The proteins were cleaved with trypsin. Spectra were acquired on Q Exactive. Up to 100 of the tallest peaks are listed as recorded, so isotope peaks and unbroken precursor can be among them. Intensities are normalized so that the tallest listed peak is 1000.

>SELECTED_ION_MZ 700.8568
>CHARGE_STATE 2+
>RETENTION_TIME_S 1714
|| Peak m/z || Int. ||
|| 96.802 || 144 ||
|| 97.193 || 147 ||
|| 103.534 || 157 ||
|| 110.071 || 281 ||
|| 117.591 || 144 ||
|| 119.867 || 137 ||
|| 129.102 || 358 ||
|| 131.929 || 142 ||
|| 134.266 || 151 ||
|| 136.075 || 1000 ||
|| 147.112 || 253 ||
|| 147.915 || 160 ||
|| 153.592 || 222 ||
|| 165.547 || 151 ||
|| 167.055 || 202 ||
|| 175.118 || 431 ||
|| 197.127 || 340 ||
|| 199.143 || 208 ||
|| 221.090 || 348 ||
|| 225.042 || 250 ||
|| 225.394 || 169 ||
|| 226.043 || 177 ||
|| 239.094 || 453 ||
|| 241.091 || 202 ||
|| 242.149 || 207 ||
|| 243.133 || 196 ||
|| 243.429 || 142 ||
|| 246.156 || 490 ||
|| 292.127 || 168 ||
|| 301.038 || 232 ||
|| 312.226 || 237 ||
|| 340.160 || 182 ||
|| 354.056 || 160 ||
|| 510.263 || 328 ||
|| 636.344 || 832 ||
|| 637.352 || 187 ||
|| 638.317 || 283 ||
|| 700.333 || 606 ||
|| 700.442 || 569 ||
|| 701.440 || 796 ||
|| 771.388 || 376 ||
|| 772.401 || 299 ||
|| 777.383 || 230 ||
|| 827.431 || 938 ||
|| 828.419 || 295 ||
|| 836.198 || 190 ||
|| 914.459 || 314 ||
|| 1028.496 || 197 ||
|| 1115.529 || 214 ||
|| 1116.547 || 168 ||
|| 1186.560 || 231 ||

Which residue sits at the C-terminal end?
Arginine (R).

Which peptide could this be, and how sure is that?
LTASNSPLQQDAR (confidence 99%)

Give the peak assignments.
175.118,y(1)
197.127,b(2)-H2O
246.156,y(2)
827.431,y(7)
914.459,y(8)
1028.496,y(9)
1115.529,y(10)
1186.560,y(11)